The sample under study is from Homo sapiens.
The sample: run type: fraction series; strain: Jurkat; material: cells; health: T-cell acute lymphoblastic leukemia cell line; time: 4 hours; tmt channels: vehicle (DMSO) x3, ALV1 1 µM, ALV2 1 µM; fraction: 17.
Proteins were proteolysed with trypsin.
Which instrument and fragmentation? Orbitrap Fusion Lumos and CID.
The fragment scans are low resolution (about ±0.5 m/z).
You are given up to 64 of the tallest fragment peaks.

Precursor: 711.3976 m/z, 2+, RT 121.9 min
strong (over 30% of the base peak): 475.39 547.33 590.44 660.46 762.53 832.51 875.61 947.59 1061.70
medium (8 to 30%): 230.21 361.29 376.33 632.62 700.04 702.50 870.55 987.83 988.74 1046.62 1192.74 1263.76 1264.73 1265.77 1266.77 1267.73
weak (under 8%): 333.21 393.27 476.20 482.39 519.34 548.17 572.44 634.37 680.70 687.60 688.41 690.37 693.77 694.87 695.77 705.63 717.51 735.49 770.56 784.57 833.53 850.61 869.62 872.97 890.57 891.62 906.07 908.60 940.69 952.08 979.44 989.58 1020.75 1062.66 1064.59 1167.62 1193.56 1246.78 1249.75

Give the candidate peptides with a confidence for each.
[TMT6plex]-MWLGDDVK[TMT6plex]
Estimated probability: 0.99

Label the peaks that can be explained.
m/z 333.21: a1
m/z 361.29: b1
m/z 376.33: y1
m/z 475.39: y2
m/z 476.20: y2 iso1
m/z 519.34: a2
m/z 547.33: b2
m/z 548.17: b2 iso1
m/z 572.44: y3-H2O
m/z 590.44: y3
m/z 660.46: b3
m/z 702.50: precursor-H2O²⁺
m/z 717.51: b4
m/z 762.53: y5
m/z 832.51: b5
m/z 833.53: b5 iso1
m/z 875.61: y6
m/z 947.59: b6
m/z 1046.62: b7
m/z 1061.70: y7
m/z 1062.66: y7 iso1

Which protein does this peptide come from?
Bifunctional UDP-N-acetylglucosamine 2-epimerase/N-acetylmannosamine kinase (GNE, Q9Y223), residues 203 to 210.

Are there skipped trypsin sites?
No missed cleavages.